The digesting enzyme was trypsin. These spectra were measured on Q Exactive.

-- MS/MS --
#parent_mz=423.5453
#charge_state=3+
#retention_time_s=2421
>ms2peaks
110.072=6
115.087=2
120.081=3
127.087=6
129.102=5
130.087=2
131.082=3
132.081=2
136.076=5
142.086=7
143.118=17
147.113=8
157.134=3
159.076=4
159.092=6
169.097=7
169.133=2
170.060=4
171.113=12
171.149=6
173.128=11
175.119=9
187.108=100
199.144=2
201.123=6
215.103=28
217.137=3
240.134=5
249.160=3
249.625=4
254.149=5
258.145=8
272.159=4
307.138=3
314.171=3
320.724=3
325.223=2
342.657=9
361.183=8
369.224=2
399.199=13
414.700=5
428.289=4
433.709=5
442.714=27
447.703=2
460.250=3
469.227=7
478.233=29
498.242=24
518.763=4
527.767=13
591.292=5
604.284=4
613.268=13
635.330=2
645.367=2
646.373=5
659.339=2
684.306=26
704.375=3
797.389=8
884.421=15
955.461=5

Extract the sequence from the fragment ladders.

The neutral mass is 1267.614 Da for the 3+ precursor at m/z 423.5453.

Here is the y series, read from the C-terminus and starting from water plus a proton (19.018):
y1 175.119: +156.101 = R
y ion 361.183: +186.064 = a mass that would fit W, or A + D, or E + G
y ion 498.242: +137.059 = H
y ion 613.268: +115.026 = D
y ion 684.306: +71.038 = A
y ion 797.389: +113.083 = L/I
y ion 884.421: +87.032 = S
y ion 955.461: +71.040 = A
From: last y ion; to: whole peptide (MH+); difference: 313.16 = a stretch that the mass alone does not identify

b series, N-terminal residue first, counted from a proton (1.007):
b2 215.103: +214.096 = a mass that would fit D + V
b3 314.171: +99.068 = V

What the steps support is [214.096 Da]VASLADH[186.064 Da]R; they leave the rest open. Any L could be I.

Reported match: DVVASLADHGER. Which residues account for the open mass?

214.096: DV, 214.095 by calculation
186.064: GE, 186.064 by calculation
Its calculated mass is 1267.616 Da, and the precursor gives 1267.614.

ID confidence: almost certain
Identified fragments:
y1 175.119
y3 361.183
y4 498.242
y4++ 249.625
y5 613.268
y5++ 307.138
y6 684.306
y6++ 342.657
y7 797.389
y7++ 399.199
y8 884.421
y8++ 442.714
y9 955.461
y9++ 478.233
y10++ 527.767
b2 215.103
b3 314.171
y8-H2O++ 433.709
y9-H2O++ 469.227
y10-H2O++ 518.763
a2 187.108
AS-CO internal 131.082
VA-CO internal 143.118
AS internal 159.076
VA internal 171.113
VV-CO internal 171.149
SL-CO internal 173.128
VV internal 199.144
SL internal 201.123
VAS-H2O internal 240.134
ASL-H2O internal 254.149
VAS internal 258.145
ASL internal 272.159
H immonium 110.072